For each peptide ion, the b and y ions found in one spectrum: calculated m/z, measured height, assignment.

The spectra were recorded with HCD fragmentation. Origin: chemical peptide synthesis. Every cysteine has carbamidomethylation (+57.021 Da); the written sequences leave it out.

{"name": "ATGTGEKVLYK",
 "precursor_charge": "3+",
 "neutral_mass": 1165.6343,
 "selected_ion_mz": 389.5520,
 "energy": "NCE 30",
 "msms": [[147.113, 94, "y1+"], [173.092, 42, "b2+"], [310.176, 58, "y2+"], [418.747, 31, "y7++"], [423.260, 20, "y3+"], [469.271, 40, "y8++"], [497.782, 100, "y9++"], [522.329, 20, "y4+"], [548.306, 51, "y10++"], [650.424, 13, "y5+"], [836.488, 48, "y7+"]]}

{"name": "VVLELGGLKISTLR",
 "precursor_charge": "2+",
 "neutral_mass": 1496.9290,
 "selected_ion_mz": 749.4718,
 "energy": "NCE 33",
 "msms": [[175.119, 11, "y1+"], [199.144, 50, "b2+"], [288.203, 2, "y2+"], [312.228, 22, "b3+"], [389.251, 3, "y3+"], [441.271, 24, "b4+"], [444.287, 2, "y8++"], [455.292, 7, "b9++"], [472.798, 10, "y9++"], [476.283, 14, "y4+"], [529.340, 34, "y10++"], [554.355, 3, "b5+"], [555.350, 2, "b11++"], [589.367, 16, "y5+"], [593.861, 24, "y11++"], [611.376, 1, "b6+"], [650.403, 74, "y12++"], [668.398, 3, "b7+"], [699.938, 18, "y13++"], [717.462, 19, "y6+"], [781.482, 3, "b8+"], [830.546, 8, "y7+"], [887.567, 24, "y8+"], [909.577, 1, "b9+"], [944.589, 100, "y9+"], [1022.661, 2, "b10+"], [1057.673, 50, "y10+"], [1186.715, 33, "y11+"], [1299.799, 30, "y12+"]]}

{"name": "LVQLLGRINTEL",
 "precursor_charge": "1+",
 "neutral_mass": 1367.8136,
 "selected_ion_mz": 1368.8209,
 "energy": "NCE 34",
 "msms": [[213.160, 4, "b2+"], [341.218, 47, "b3+"], [454.302, 25, "b4+"], [567.386, 10, "b5+"], [624.408, 4, "b6+"], [745.420, 2, "y6+"], [780.509, 22, "b7+"], [802.442, 7, "y7+"], [893.593, 3, "b8+"], [915.526, 4, "y8+"], [1007.636, 5, "b9+"], [1028.610, 5, "y9+"], [1108.684, 4, "b10+"], [1156.668, 2, "y10+"], [1237.726, 22, "b11+"], [1255.737, 100, "y11+"]]}

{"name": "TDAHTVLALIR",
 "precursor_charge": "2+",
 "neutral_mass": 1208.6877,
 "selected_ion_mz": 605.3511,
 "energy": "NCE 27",
 "msms": [[175.119, 14, "y1+"], [217.082, 13, "b2+"], [288.119, 3, "b3+"], [288.203, 6, "y2+"], [401.287, 7, "y3+"], [425.178, 36, "b4+"], [461.795, 64, "y8++"], [472.324, 19, "y4+"], [497.314, 85, "y9++"], [526.226, 25, "b5+"], [554.827, 13, "y10++"], [585.408, 39, "y5+"], [625.294, 12, "b6+"], [684.477, 49, "y6+"], [738.378, 9, "b7+"], [785.524, 100, "y7+"], [809.415, 6, "b8+"], [922.583, 14, "y8+"], [993.620, 4, "y9+"], [1035.583, 3, "b10+"]]}

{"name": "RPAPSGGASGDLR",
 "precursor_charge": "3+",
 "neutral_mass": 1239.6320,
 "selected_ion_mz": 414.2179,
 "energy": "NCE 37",
 "msms": [[175.119, 18, "y1+"], [202.119, 1, "y3++"], [211.629, 1, "b4++"], [254.161, 18, "b2+"], [274.145, 1, "y5++"], [283.656, 2, "b6++"], [288.203, 100, "y2+"], [312.167, 3, "b7++"], [325.198, 35, "b3+"], [403.230, 7, "y3+"], [460.251, 18, "y4+"], [509.283, 5, "b5+"], [547.283, 33, "y5+"], [566.305, 8, "b6+"], [618.321, 5, "y6+"], [623.326, 37, "b7+"], [675.342, 3, "y7+"], [694.363, 6, "b8+"], [732.363, 4, "y8+"], [819.396, 4, "y9+"]]}

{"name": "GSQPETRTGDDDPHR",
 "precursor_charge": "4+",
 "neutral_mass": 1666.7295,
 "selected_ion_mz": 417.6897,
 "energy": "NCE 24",
 "msms": [[145.061, 4, "b2+"], [156.593, 1, "y2++"], [175.119, 4, "y1+"], [205.119, 30, "y3++"], [262.632, 1, "y4++"], [273.119, 2, "b3+"], [312.178, 5, "y2+"], [320.146, 1, "y5++"], [390.515, 4, "y10+++"], [409.231, 17, "y3+"], [433.529, 1, "y11+++"], [465.880, 100, "y12+++"], [524.258, 2, "y4+"], [534.745, 1, "y9++"], [585.268, 8, "y10++"], [639.284, 2, "y5+"], [649.790, 11, "y11++"], [698.316, 1, "y12++"], [754.311, 1, "y6+"]]}

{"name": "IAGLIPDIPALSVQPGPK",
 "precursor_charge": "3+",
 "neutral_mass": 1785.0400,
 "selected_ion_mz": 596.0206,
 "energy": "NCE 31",
 "msms": [[147.113, 13, "y1+"], [185.128, 17, "b2+"], [242.150, 27, "b3+"], [244.166, 6, "y2+"], [355.234, 50, "b4+"], [398.240, 50, "y4+"], [468.318, 35, "b5+"], [497.290, 100, "y10++"], [526.298, 10, "y5+"], [625.367, 20, "y6+"], [659.872, 9, "y13++"], [680.398, 37, "b7+"], [712.399, 68, "y7+"], [793.482, 24, "b8+"], [825.483, 44, "y8+"], [896.520, 35, "y9+"], [961.572, 7, "b10+"], [993.573, 66, "y10+"], [1318.737, 10, "y13+"]]}

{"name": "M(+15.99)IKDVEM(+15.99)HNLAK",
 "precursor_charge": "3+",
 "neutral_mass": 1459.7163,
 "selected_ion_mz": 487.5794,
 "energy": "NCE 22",
 "msms": [[147.113, 40, "y1+"], [218.150, 8, "y2+"], [261.127, 9, "b2+"], [291.672, 13, "y5++"], [331.234, 6, "y3+"], [365.189, 66, "y6++"], [366.683, 7, "b6++"], [429.711, 8, "y7++"], [440.201, 8, "b7++"], [445.277, 16, "y4+"], [479.245, 75, "y8++"], [504.249, 43, "b4+"], [508.731, 14, "b8++"], [536.758, 28, "y9++"], [565.752, 22, "b9++"], [582.336, 27, "y5+"], [600.806, 46, "y10++"], [603.317, 11, "b5+"], [622.294, 40, "b10++"], [657.348, 7, "y11++"], [657.813, 100, "b11++"], [729.371, 11, "y6+"], [732.360, 27, "b6+"]]}

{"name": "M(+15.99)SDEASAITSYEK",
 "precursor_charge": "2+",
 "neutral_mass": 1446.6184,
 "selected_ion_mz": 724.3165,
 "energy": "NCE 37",
 "msms": [[147.113, 30, "y1+"], [235.075, 87, "b2+"], [276.155, 41, "y2+"], [350.102, 51, "b3+"], [406.213, 2, "y7++"], [439.219, 56, "y3+"], [479.144, 21, "b4+"], [526.251, 76, "y4+"], [550.181, 5, "b5+"], [627.298, 100, "y5+"], [637.213, 1, "b6+"], [708.250, 3, "b7+"], [740.383, 37, "y6+"], [811.420, 29, "y7+"], [821.335, 1, "b8+"], [898.452, 53, "y8+"], [969.489, 32, "y9+"], [1098.531, 11, "y10+"], [1213.558, 10, "y11+"], [1300.590, 6, "y12+"]]}

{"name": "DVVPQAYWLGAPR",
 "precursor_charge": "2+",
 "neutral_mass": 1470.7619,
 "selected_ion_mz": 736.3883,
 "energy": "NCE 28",
 "msms": [[175.119, 1, "y1+"], [215.103, 30, "b2+"], [272.172, 5, "y2+"], [314.171, 6, "b3+"], [343.209, 2, "y3+"], [400.230, 8, "y4+"], [411.224, 1, "b4+"], [513.314, 5, "y5+"], [531.280, 1, "y9++"], [579.806, 100, "y10++"], [610.320, 1, "b6+"], [629.341, 8, "y11++"], [699.394, 8, "y6+"], [773.383, 1, "b7+"], [862.457, 9, "y7+"], [933.494, 15, "y8+"], [959.462, 1, "b8+"], [1061.553, 4, "y9+"], [1072.546, 1, "b9+"], [1129.568, 1, "b10+"], [1158.605, 46, "y10+"], [1200.605, 1, "b11+"], [1257.674, 1, "y11+"]]}